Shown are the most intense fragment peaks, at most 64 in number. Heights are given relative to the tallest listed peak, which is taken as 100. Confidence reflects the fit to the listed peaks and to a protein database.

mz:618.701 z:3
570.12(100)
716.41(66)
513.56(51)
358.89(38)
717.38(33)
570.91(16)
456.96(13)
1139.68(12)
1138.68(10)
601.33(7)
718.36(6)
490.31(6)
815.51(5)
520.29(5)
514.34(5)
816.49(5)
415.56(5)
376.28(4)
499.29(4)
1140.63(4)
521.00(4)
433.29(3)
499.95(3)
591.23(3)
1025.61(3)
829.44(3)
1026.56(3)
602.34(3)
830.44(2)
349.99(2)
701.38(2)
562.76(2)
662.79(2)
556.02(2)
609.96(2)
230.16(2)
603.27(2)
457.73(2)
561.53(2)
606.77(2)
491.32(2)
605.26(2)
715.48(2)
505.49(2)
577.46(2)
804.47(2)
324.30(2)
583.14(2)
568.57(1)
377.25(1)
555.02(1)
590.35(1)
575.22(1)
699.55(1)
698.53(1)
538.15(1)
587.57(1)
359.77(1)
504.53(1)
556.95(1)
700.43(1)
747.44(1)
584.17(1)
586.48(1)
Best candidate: (tmt)-GPAFVNPLIPENK(tmt)
P(correct): 99%
Lower-ranked matches: n/a
Molecular formula: C81[13C]8H142N18[15N]2O22
Calculated mass: 1853.0817 Da
Matched intensity: 73%
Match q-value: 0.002
Protein match: Acyl-coenzyme A thioesterase 9, mitochondrial (Acot9, Q9R0X4)
Organism: Mus musculus
Neutral mass: 1853.081 Da
Assigned peaks:
y1 376.28
y2 490.31
y4 716.41
y4^2+ 358.89
y5 829.44
y7^2+ 520.29
b5 701.38
b6 815.51
b7^2+ 456.96
b8 1025.61
b8^2+ 513.56
b9 1138.68
b9^2+ 570.12
y3-H2O 601.33
y1 M+1 377.25
y2 M+1 491.32
y4 M+1 717.38

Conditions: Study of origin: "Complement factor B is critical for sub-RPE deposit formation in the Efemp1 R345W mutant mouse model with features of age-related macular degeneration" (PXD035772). Biological source: Mus musculus. The proteins had been digested by trypsin. Spectra were acquired by CID fragmentation; the instrument was Orbitrap Fusion Lumos. Expect fragment mass errors of up to 0.5 m/z.